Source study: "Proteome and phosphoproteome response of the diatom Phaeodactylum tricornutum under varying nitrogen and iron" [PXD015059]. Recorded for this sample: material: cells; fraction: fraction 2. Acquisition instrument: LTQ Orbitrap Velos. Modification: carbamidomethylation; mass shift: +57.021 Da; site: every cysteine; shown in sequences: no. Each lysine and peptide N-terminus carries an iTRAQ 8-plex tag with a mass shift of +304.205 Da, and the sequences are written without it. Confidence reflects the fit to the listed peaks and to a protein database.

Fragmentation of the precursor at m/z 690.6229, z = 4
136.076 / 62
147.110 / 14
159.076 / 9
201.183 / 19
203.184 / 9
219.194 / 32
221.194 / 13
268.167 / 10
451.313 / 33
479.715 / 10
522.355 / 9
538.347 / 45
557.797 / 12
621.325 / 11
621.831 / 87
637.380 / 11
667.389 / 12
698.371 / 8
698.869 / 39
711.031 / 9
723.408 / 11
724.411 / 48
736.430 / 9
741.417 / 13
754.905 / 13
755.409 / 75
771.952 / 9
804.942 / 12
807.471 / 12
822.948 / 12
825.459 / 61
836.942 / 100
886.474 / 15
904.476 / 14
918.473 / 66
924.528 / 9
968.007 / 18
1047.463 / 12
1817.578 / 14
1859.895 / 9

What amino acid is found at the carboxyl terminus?
Lysine, i.e. K.

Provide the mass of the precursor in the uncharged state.
2758.462 Da. Working: subtract the proton mass 1.00728 from the m/z, then multiply by 4.

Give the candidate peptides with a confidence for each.
#1 M(ox)DDKQPGIYYVTGESK (prob. 0.99)

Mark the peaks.
* 136.08 = imm. Y
* 159.08 = int. TG
* 268.17 = int. PGI
* 451.31 = y(1)
* 538.35 = y(2)
* 557.80 = b(4) 2+
* 621.83 = b(5) 2+
* 667.39 = y(3)
* 698.87 = b(7) 2+
* 724.41 = y(4)
* 755.41 = b(8) 2+
* 825.46 = y(5)
* 836.94 = b(9) 2+
* 918.47 = b(10) 2+
* 924.53 = y(6)
* 968.01 = b(11) 2+

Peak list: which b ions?
b4, b5, b7, b8, b9, b10 and b11.